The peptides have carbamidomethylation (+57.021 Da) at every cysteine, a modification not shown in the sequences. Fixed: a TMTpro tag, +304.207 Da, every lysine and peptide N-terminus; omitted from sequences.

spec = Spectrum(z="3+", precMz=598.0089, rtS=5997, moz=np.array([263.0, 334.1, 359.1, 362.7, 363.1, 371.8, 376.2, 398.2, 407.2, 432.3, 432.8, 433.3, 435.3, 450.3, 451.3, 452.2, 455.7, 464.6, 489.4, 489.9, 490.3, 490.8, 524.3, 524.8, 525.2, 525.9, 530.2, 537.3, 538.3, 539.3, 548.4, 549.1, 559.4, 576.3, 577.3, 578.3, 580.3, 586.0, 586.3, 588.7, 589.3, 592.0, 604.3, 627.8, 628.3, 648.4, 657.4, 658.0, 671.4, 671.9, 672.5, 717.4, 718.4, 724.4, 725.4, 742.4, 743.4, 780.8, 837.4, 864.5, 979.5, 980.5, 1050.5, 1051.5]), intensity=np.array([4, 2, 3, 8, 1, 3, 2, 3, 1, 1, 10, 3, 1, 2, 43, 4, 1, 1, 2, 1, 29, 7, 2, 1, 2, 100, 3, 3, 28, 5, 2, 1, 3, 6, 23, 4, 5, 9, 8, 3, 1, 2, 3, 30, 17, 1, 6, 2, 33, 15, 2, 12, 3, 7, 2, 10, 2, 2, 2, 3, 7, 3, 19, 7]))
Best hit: ALDLFDAFGSK, almost certain, 99%
Modifications: only the fixed ones | Theoretical neutral mass: 1791.0064 Da | Matched intensity: 76% | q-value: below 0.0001 | Source protein: Alpha/beta hydrolase (KY5_7500c, A0A291QLS6) | Position in protein: 199-209 | Order taken from the database: A1-L2, F8-G9
Fragment matches:
371.8,y4^2+
398.2,y5-18^2+
432.8,b5^2+
451.3,y1
452.2,y1 13C
489.4,b2
490.3,b6^2+
525.9,b7^2+
538.3,y2
539.3,y2 13C
576.3,a3
577.3,y3-18
586.0,y8-18^2+
604.3,b3
627.8,b9^2+
671.4,b10^2+
717.4,b4
718.4,b4 13C
724.4,y4-18
725.4,y4-18 13C
742.4,y4
743.4,y4 13C
864.5,b5
979.5,b6
980.5,b6 13C
1050.5,b7
1051.5,b7 13C

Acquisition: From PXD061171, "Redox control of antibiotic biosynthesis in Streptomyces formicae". Species of origin: Streptomyces formicae. Recorded for this sample: material: whole-cell biomass; medium: SFM agar; time: 5 days growth. Protease for the digest: trypsin. The peptide ions were fragmented by CID; the mass spectrometer was Orbitrap Eclipse. Fragment masses are of low resolution, good to about 0.5 m/z.